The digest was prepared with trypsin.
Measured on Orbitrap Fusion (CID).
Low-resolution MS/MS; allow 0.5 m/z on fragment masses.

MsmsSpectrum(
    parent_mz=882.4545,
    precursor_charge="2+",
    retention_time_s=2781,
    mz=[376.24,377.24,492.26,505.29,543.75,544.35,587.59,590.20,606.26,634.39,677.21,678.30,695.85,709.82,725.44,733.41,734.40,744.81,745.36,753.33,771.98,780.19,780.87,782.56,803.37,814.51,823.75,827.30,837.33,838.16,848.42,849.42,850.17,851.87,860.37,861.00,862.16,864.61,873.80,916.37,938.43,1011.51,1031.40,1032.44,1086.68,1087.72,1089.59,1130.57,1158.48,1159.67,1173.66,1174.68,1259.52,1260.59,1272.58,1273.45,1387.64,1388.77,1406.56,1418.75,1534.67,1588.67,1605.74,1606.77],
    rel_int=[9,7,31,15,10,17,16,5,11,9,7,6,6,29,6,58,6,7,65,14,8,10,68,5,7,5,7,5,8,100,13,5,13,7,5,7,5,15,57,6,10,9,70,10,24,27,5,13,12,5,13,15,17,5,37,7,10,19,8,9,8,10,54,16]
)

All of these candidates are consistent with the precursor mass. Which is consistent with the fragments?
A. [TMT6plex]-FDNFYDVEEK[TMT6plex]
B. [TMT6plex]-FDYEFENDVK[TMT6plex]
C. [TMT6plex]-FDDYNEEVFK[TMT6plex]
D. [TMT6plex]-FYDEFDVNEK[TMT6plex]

Choice A ([TMT6plex]-FDNFYDVEEK[TMT6plex]). The b and y ions that match come to 18 for A, 8 for B, 6 for C and 6 for D.

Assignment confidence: high
Assigned peaks: 376.24 y1, 377.24 b1, 492.26 b2, 505.29 y2, 606.26 b3, 634.39 y3, 725.44 a4, 733.41 y4, 734.40 y4 isotope, 753.33 b4, 848.42 y5, 849.42 y5 isotope, 873.80 parent-H2O 2+, 916.37 b5, 1011.51 y6, 1031.40 b6, 1032.44 b6 isotope, 1130.57 b7, 1158.48 y7, 1159.67 y7 isotope, 1259.52 b8, 1260.59 b8 isotope, 1272.58 y8, 1273.45 y8 isotope, 1387.64 y9